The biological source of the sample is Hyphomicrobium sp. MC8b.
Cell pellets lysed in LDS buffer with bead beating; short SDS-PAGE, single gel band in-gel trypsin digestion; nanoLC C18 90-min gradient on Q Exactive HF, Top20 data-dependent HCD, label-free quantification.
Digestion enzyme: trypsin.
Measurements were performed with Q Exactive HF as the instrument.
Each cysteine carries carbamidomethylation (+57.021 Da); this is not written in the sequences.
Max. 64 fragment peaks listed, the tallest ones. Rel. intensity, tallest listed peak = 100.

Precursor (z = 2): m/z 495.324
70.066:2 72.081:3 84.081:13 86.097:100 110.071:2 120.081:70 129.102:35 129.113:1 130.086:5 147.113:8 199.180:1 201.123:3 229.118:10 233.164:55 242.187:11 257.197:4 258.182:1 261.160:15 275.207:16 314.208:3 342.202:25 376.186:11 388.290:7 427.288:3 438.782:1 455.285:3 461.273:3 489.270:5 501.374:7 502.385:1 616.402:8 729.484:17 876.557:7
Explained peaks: 84.081 imm K-NH3 | 86.097 imm L/I | 120.081 imm F | 129.102 y1-H2O | 130.086 y1-NH3 | 147.113 y1 | 201.123 internal LD-CO | 229.118 internal LD | 233.164 a2 | 242.187 internal LK | 257.197 y2-H2O | 258.182 y2-NH3 | 261.160 b2 | 275.207 y2 | 342.202 internal LDL | 376.186 internal FLD | 388.290 y3 | 438.782 y7(2+) | 455.285 internal LDLL | 461.273 a4 | 489.270 b4 | 501.374 y4 | 616.402 y5 | 729.484 y6 | 876.557 y7
Candidate: LFLDLLKK
Probability correct: 99%
Theoretical neutral mass: 988.6321 Da
Explained intensity: 96%
Bond coverage: 7 of 7
Observed mass: 988.633 Da
Order taken from the database: none